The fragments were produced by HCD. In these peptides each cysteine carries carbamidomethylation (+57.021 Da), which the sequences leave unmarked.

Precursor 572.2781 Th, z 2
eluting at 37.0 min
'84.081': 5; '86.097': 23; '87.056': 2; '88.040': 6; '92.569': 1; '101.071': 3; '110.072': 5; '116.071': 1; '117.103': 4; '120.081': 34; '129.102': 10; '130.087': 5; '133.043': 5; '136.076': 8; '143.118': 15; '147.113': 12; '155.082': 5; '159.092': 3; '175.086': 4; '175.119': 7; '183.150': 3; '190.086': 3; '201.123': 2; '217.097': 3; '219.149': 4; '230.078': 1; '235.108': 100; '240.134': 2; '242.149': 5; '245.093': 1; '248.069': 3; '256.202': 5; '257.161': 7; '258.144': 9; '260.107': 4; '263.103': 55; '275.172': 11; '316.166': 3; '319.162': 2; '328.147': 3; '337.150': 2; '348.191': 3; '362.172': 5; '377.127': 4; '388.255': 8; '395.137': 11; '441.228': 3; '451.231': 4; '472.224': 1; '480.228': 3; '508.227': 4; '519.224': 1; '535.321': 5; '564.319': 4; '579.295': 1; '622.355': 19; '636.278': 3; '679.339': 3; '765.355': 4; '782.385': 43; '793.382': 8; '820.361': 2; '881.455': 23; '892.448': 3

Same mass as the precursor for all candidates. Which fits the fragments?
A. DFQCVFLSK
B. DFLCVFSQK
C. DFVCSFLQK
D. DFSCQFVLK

C - DFVCSFLQK. The number of matched b and y ions is 4 for A, 5 for B, 10 for C and 4 for D.

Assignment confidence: 99%
Annotation:
84.081: immonium K-NH3
86.097: immonium L/I
88.040: a1
101.071: immonium Q
120.081: immonium F
129.102: y1-H2O
130.087: y1-NH3
133.043: immonium C(cam)
147.113: y1
235.108: a2
242.149: int. LQ
245.093: b2-H2O
248.069: int. CS
257.161: y2-H2O
258.144: y2-NH3
260.107: int. VC
263.103: b2
275.172: y2
348.191: int. SFL
362.172: b3
377.127: int. CSF-H2O
388.255: y3
395.137: int. CSF
441.228: y7++
535.321: y4
622.355: y5
765.355: y6-NH3
782.385: y6
881.455: y7